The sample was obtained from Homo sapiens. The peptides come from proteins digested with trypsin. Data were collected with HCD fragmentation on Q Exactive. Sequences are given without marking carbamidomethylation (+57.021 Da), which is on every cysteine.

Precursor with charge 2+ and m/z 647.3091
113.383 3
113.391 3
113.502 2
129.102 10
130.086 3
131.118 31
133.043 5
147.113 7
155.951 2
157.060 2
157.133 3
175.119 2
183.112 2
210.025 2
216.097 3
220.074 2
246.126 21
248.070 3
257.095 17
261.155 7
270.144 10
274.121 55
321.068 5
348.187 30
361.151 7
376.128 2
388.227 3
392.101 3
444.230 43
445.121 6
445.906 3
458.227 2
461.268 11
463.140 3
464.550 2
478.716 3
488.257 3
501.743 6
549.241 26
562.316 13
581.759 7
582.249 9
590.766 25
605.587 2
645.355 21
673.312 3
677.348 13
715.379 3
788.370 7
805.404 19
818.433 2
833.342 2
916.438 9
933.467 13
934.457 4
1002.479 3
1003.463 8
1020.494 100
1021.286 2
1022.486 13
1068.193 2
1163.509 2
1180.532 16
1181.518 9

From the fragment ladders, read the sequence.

The precursor m/z of 647.3091 at charge 2+ translates to a neutral mass of 1292.604 Da.

The y series goes from the C-terminus, and its starting value is water plus a proton (19.018):
y1 147.113: +128.095 = K
y2 261.155: +114.042 = N
y3 348.187: +87.032 = S
y4 461.268: +113.081 = L/I
y5 562.316: +101.048 = T
y6 677.348: +115.032 = D
y7 805.404: +128.056 = Q
y8 933.467: +128.063 = Q
y9 1020.494: +87.027 = S
y10 1180.532: +160.038 = C(+57.02)
Spacing between the final y ion and MH+: 113.08 = L/I

b-ion series, N-terminus onward, starting at 1.007 (a proton):
b2 274.121: +273.114 = a gap that could be C(+57.02) + L/I, or S + W
b3 361.151: +87.030 = S
b 833.342: +472.191 = a gap, not read here

The peptide that matches is ICSQQDTLSNK, with a calculated mass of 1292.603 Da. Telling L from I takes more than these masses.

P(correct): 0.99
Matched peaks: 129.102 [y1-H2O] | 130.086 [y1-NH3] | 133.043 [imm. C(cam)] | 147.113 [y1] | 216.097 [int SQ] | 220.074 [int CS-CO] | 246.126 [a2] | 248.070 [int CS] | 261.155 [y2] | 274.121 [b2] | 348.187 [y3] | 361.151 [b3] | 376.128 [int CSQ] | 458.227 [y8-H2O^2+] | 461.268 [y4] | 501.743 [y9-H2O^2+] | 562.316 [y5] | 581.759 [y10-H2O^2+] | 582.249 [y10-NH3^2+] | 590.766 [y10^2+] | 677.348 [y6] | 788.370 [y7-NH3] | 805.404 [y7] | 833.342 [b7] | 916.438 [y8-NH3] | 933.467 [y8] | 1002.479 [y9-H2O] | 1003.463 [y9-NH3] | 1020.494 [y9] | 1163.509 [y10-NH3] | 1180.532 [y10]